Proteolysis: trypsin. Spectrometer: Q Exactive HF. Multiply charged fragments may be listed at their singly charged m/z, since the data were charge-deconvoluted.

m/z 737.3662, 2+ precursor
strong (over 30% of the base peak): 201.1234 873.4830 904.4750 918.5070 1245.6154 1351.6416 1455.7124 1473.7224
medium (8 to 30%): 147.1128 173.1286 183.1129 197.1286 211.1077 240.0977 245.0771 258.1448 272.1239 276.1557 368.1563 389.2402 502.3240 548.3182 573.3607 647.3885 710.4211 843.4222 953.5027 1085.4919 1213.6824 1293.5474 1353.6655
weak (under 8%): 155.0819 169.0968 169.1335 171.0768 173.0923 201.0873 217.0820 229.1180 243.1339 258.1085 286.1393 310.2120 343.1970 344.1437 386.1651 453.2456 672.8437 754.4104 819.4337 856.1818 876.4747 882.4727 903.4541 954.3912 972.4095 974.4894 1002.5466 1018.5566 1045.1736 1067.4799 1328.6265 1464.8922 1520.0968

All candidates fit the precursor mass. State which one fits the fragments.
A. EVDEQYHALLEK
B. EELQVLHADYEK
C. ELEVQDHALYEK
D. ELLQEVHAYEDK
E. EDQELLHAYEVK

EVDEQYHALLEK (A). Matched b and y fragment ions: 13 for A, 4 for B, 4 for C, 3 for D and 3 for E.

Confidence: 0.99
Fragment matches: 147.1128 = y1 | 201.1234 = a2 | 211.1077 = b2-H2O | 229.1180 = b2 | 258.1448 = y2-H2O | 276.1557 = y2 | 344.1437 = b3 | 389.2402 = y3 | 502.3240 = y4 | 573.3607 = y5 | 672.8437 = y11++ | 710.4211 = y6 | 873.4830 = y7 | 954.3912 = b8-H2O | 972.4095 = b8 | 1067.4799 = b9-H2O | 1085.4919 = b9 | 1245.6154 = y10 | 1473.7224 = parent